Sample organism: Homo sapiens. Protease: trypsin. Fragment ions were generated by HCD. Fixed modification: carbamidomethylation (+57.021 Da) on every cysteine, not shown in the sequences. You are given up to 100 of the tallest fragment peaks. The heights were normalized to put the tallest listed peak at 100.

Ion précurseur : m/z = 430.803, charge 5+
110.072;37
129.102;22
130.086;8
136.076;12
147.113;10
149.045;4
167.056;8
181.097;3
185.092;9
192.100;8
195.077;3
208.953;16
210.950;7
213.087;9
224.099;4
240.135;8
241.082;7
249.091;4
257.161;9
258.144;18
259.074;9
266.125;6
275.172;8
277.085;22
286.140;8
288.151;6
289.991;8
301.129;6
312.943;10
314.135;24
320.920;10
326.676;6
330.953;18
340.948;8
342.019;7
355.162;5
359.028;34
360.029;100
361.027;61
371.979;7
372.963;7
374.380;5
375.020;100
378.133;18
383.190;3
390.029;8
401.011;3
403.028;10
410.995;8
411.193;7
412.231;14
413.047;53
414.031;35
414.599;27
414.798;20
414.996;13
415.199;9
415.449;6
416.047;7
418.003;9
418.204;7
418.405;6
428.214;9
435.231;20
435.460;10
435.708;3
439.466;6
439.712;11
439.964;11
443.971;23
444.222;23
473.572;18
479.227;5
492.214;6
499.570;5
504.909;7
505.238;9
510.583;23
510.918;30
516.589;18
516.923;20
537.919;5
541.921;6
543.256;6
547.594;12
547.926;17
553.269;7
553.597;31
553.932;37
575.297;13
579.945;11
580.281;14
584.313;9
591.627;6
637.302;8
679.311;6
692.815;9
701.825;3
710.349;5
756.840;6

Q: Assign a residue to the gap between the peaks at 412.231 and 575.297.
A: For a gap of 163.066, the match is tyrosine (Y), with residue mass 163.063.

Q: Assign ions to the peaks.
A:
  110.072 immonium H
  129.102 y1-H2O
  130.086 y1-NH3
  136.076 immonium Y
  147.113 y1
  213.087 b2-CH4SO
  249.091 a2
  257.161 y2-H2O
  258.144 y2-NH3
  259.074 b2-H2O
  275.172 y2
  277.085 b2
  288.151 y4 2+
  314.135 b3-CH4SO
  378.133 b3
  412.231 y3
  418.003 parent-CH4SO 5+
  418.204 parent-CH4SO 5+ isotope
  418.405 parent-CH4SO 5+ 2nd isotope
  435.231 y10 3+
  473.572 y11 3+
  516.589 y12 3+
  516.923 y12 3+ isotope
  575.297 y4
  591.627 y14 3+

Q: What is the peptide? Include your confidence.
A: M[Oxidation]ETPQEDHLRGQHYHQK
Confidence in the match: 99%

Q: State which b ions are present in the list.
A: b2 and b3.

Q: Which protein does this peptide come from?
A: CD83 antigen (CD83, Q01151), residues 60 to 76.